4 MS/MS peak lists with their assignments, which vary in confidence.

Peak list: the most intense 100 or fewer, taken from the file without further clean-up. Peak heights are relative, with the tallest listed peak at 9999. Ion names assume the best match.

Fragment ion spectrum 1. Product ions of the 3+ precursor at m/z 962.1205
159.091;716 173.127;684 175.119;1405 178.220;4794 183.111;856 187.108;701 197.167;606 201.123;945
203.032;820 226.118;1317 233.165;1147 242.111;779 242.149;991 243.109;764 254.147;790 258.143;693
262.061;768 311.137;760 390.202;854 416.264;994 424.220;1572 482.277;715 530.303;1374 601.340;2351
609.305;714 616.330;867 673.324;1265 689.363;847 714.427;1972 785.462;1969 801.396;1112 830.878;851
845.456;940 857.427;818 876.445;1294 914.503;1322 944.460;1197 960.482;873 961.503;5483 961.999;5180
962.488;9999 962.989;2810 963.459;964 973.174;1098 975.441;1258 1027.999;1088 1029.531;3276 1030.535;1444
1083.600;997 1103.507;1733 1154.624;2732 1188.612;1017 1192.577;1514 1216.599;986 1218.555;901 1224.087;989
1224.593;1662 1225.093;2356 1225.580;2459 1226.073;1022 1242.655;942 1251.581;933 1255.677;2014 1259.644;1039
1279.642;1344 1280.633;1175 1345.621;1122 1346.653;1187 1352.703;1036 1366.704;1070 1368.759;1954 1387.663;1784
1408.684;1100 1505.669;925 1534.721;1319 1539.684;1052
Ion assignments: 175.119 is y1 +R | 416.264 is y3 +LQ | 530.303 is y4 +N | 601.340 is y5 +A | 714.427 is y6 +I | 785.462 is y7 +A | 914.503 is y8 +E | 1029.531 is y9 +D | 1192.577 is y10 +Y | 1279.642 is y11 +S | 1408.684 is y12 +E | 1539.684 is y13 +M | 616.330 is b5 | 801.396 is b7 +GQ | 975.441 is b8 +C[Propionamide] | 1103.507 is b9 +Q | 1216.599 is b10 +L | 1345.621 is b11 +E | 673.324 is b11^2 | 1030.535 is y9 M+1
Peptide matches:
- AHFFLGQC[Propionamide]QLEMESYDEAIANLQR	strong, 90%
Monoisotopic mass: 2883.3320 Da; Precursor mass error: +2.7 ppm; Bonds covered: 17 of 23; Species: Homo sapiens

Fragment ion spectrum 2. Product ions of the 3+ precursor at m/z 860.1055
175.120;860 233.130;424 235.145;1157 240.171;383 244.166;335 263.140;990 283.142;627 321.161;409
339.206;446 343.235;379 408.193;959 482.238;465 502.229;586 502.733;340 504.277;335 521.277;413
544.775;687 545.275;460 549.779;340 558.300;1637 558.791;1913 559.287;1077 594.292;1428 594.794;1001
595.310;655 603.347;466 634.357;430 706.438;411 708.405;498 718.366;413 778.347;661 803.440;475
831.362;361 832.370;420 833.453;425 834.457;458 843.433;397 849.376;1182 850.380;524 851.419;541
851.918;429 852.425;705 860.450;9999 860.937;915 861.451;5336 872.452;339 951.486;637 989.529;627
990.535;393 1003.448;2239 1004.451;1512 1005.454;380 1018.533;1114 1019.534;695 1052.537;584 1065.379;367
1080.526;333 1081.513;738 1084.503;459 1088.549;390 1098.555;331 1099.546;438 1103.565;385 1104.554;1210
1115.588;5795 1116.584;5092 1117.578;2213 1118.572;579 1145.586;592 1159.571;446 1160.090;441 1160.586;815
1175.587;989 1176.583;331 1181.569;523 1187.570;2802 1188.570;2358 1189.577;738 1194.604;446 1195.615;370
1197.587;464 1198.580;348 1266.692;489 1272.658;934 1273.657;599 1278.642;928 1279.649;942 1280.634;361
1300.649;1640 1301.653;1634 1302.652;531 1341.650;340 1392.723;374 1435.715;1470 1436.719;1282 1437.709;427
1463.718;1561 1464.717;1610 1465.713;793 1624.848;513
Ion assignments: 321.161 is y2 +C[Propionamide]K | 408.193 is y3 +S | 521.277 is y4 +L | 634.357 is y5 +L | 833.453 is y7 +AQ | 1018.533 is y9 +GQ | 1115.588 is y10 +P | 558.300 is y10^2 | 1278.642 is y11 +Y | 1175.587 is y21^2 | 778.347 is b6 | 849.376 is b7 +A | 1003.448 is b9 +PG | 502.229 is b9^2 | 1187.570 is b11 +IA | 594.292 is b11^2 | 1300.649 is b12 +L | 1463.718 is b13 +Y | 1098.555 is y10-NH3 | 549.779 is y10-NH3^2 | 482.238 is b4-H2O | 831.362 is b7-H2O | 1159.571 is a11 | 1272.658 is a12 | 1435.715 is a13 | 283.142 is int(PGQ) | 339.206 is int(APGI) | 502.733 is b9^2 M+1 | 594.794 is b11^2 M+1 | 850.380 is b7 M+1 | 1004.451 is b9 M+1 | 1005.454 is b9 M+2 | 1019.534 is y9 M+1 | 1116.584 is y10 M+1 | 1188.570 is b11 M+1 | 1189.577 is b11 M+2 | 1273.657 is a12 M+1 | 1279.649 is y11 M+1 | 1301.653 is b12 M+1 | 1302.652 is b12 M+2 | 1436.719 is a13 M+1 | 1464.717 is b13 M+1 | 1465.713 is b13 M+2
Peptide matches:
- EVDRYDAPGIALYPGQAQLLSC[Propionamide]K	moderate, 75%

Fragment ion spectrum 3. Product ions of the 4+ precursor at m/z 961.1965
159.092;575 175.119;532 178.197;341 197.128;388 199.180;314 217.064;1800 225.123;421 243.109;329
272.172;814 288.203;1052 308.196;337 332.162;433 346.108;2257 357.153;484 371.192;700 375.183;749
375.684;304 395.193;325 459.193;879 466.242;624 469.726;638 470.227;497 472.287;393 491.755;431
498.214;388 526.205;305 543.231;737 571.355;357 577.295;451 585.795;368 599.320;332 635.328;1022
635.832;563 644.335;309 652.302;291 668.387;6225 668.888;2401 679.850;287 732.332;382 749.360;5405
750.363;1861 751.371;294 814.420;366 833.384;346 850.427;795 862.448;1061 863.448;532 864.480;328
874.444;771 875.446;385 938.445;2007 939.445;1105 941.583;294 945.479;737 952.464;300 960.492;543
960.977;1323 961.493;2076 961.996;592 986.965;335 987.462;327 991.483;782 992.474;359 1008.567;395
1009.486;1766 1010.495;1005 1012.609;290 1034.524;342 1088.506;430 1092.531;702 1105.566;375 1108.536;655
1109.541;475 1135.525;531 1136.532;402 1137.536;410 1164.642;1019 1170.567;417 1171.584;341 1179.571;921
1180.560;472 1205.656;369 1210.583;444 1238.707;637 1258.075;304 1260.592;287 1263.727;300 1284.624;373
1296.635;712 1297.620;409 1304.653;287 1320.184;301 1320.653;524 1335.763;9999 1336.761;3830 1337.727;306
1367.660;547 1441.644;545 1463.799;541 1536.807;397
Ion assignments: 175.119 is y1 +R | 466.242 is y3 +YQ | 652.302 is y5 +AD | 749.360 is y6 +P | 375.183 is y6^2 | 862.448 is y7 +I | 991.483 is y8 +E | 1092.531 is y9 +T | 1179.571 is y10 +S | 1441.644 is y12 +DF | 243.109 is b2 +QN | 357.153 is b3 +N | 543.231 is b4 +W | 850.427 is b7 +PPL | 1034.524 is b9 +PS | 1258.075 is b20^2 | 732.332 is y6-NH3 | 526.205 is b4-NH3 | 833.384 is b7-NH3 | 308.196 is int(PPL) | 159.092 is immonium W | 375.684 is y6^2 M+1 | 750.363 is y6 M+1 | 751.371 is y6 M+2 | 863.448 is y7 M+1
Peptide matches:
- QNNWPPLPSWC[Carbamidomethyl]PVKPC[Carbamidomethyl]FYQDFSTEIPADYQR picked at isotope +1	very strong, 98%
Monoisotopic mass: 3839.7501 Da; Bonds covered: 15 of 30; Species: Homo sapiens

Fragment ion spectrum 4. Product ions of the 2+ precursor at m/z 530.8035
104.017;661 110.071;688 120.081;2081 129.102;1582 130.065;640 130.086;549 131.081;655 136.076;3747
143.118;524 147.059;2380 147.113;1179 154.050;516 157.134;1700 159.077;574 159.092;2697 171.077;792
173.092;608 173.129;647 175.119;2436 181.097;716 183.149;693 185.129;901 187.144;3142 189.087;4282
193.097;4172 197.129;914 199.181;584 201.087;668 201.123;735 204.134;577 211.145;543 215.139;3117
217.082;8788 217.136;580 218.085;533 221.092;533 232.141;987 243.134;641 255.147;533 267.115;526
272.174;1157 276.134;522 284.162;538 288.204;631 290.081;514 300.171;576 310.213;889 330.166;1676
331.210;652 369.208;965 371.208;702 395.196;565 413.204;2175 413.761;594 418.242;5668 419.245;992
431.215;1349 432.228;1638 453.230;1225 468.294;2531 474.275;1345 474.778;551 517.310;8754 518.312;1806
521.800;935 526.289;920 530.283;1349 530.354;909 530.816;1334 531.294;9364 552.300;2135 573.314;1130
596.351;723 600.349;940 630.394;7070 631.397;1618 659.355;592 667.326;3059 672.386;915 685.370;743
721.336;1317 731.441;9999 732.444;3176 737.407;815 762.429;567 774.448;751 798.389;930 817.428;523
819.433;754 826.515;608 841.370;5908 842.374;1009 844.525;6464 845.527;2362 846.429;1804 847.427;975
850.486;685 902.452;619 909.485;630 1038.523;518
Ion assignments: 175.119 is y1 +R | 517.310 is y4 +KVD | 630.394 is y5 +L | 731.441 is y6 +T | 844.525 is y7 +L | 217.082 is b2 +TS[Formyl] | 330.166 is b3 +L | 431.215 is b4 +T | 672.386 is b6 +LK | 371.208 is y3-H2O | 826.515 is y7-H2O | 413.761 is y7-H2O^2 | 413.204 is b4-H2O | 526.289 is b5-H2O | 189.087 is a2 | 521.800 is p-H2O^2 | 218.085 is b2 M+1 | 518.312 is y4 M+1 | 631.397 is y5 M+1 | 732.444 is y6 M+1 | 845.527 is y7 M+1
Peptide matches:
- TS[Formyl]LTLKVDR	weak, 45%
- [Formyl]-TSLTLKVDR	very weak, 35%
- T[Formyl]SLTLKVDR	very weak, 10%
Species: Homo sapiens

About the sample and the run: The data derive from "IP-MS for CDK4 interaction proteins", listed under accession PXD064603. Sample species: Homo sapiens. Sample conditions: strain: HEK-293T; material: cells; genotype: Flag empty vector; treatment: anti-Flag immunoprecipitation; time: 48 h after transfection; extract: Flag M2-agarose pull-down, SDS-PAGE. Peptides were produced with trypsin as the protease. Spectra were recorded on Orbitrap Fusion Lumos using HCD fragmentation.